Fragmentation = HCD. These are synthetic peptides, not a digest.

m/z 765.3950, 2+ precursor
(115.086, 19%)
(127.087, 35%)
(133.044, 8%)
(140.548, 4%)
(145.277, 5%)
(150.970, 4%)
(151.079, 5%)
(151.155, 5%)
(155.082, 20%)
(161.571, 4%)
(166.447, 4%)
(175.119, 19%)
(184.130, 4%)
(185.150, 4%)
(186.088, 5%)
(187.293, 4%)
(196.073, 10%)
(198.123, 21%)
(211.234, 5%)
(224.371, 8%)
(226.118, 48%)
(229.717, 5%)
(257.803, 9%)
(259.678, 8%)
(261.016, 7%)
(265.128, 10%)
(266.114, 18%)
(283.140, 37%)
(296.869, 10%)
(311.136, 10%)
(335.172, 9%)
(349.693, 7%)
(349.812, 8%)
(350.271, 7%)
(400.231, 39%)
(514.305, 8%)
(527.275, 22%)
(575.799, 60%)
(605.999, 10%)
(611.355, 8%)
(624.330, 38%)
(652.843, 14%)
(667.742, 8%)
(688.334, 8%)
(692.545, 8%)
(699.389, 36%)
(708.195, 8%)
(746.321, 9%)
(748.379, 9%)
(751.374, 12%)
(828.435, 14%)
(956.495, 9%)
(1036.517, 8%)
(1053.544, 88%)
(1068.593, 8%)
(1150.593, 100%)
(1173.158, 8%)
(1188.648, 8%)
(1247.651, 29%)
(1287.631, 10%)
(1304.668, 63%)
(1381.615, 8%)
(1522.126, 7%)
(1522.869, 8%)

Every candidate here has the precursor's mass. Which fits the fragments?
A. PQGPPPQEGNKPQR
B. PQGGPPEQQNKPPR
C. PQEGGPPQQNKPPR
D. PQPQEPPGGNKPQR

Candidate A, PQGPPPQEGNKPQR.

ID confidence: 99%
Ion assignments:
| m/z | ion |
|---|---|
| 127.087 | GP-CO internal |
| 155.082 | GP internal |
| 175.119 | y1 |
| 186.088 | QG internal |
| 198.123 | a2 |
| 226.118 | b2 |
| 265.128 | b3-H2O |
| 266.114 | b3-NH3 |
| 283.140 | b3 |
| 400.231 | y3 |
| 527.275 | y9++ |
| 575.799 | y10++ |
| 624.330 | y11++ |
| 652.843 | y12++ |
| 699.389 | y6 |
| 828.435 | y7 |
| 956.495 | y8 |
| 1036.517 | y9-NH3 |
| 1053.544 | y9 |
| 1150.593 | y10 |
| 1247.651 | y11 |
| 1287.631 | y12-NH3 |
| 1304.668 | y12 |